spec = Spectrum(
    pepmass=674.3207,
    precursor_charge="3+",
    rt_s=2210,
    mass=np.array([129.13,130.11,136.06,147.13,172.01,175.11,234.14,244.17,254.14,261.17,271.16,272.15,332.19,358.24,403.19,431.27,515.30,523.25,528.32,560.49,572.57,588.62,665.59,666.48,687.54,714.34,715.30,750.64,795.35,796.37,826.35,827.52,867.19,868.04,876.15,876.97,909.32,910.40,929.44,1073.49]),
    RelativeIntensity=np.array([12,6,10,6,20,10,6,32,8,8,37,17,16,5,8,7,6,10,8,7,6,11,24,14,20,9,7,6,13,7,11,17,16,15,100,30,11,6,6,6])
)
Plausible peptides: {"NGVPPYGLGEQNGTNGYQR": 0.90}
PTMs: none
Chemical formula: C86H129N27O30
Bond coverage: 7 of 18
Protein's organism: Mus musculus
Precursor neutral mass: 2019.940 Da
Ion assignments:
Imm-Y: 136.06
b2: 172.01
y1: 175.11
b3-NH3: 254.14
b3: 271.16
y4: 523.25
y7: 795.35
y7 isotope: 796.37
y15 2+: 827.52
y16 2+: 876.15
y8: 909.32
y8 isotope: 910.40

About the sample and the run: The sample was obtained from Mus musculus. Sample conditions: strain: TX1072 female embryonic stem cell line or derived clone; material: embryonic stem cell nuclear extract; extract: anti-FLAG immunoprecipitation, on-bead digest. Digestion: trypsin. Fragmentation by HCD; spectra measured on Orbitrap Fusion. Expect fragment mass errors of up to 0.5 m/z.